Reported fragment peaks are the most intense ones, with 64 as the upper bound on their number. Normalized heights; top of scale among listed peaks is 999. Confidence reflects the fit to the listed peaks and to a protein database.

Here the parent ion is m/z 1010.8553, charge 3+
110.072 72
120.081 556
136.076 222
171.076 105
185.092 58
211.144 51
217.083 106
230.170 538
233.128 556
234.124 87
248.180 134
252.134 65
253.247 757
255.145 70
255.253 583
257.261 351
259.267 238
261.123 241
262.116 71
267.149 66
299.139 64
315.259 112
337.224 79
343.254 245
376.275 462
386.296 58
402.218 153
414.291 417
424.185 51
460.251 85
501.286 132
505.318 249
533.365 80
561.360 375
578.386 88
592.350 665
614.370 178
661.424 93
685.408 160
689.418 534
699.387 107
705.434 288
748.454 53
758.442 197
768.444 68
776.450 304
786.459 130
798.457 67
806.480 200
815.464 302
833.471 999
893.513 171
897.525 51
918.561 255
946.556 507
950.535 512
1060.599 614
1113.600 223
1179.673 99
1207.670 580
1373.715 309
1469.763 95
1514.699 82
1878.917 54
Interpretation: (tmt)-LAFQSGINFFDTSPYYGSTLSEK(tmt)
Probability: 99%
Modifications: a TMT 6/10/11-plex tag on the N-terminus and a TMT 6/10/11-plex tag on K23
Mass error: +0.4 ppm
Intensity explained: 74%
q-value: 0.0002
Protein match: NADP-dependent oxidoreductase domain-containing protein (KIW84_072694, A0A9D4ZWC9)
Position in protein: 44-66
Neutral mass: 3029.544 Da
Fragment matches:
Imm-F 120.081
Imm-Y 136.076
SP internal 185.092
DT internal 217.083
intact tag 230.170
PY-CO internal 233.128
NF-CO internal 234.124
PY internal 261.123
NF internal 262.116
a1 315.259
b1 343.254
y1 376.275
a2 386.296
b2 414.291
PYY internal 424.185
y2 505.318
a3 533.365
b3 561.360
y3 592.350
a4 661.424
b4 689.418
y4 705.434
a5 748.454
b5-H2O 758.442
b5 776.450
y5 806.480
b6-H2O 815.464
b6 833.471
y6 893.513
a7 918.561
b7 946.556
y7 950.535
b8 1060.599
y8 1113.600
a9 1179.673
b9 1207.670
y10 1373.715
b11 1469.763

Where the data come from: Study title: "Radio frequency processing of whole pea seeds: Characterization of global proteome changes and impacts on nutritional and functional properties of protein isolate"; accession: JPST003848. The analysed material came from Lathyrus oleraceus subsp. oleraceus. The sample: material: seed protein isolate. Protein digestion was performed with trypsin. The instrument was Q Exactive.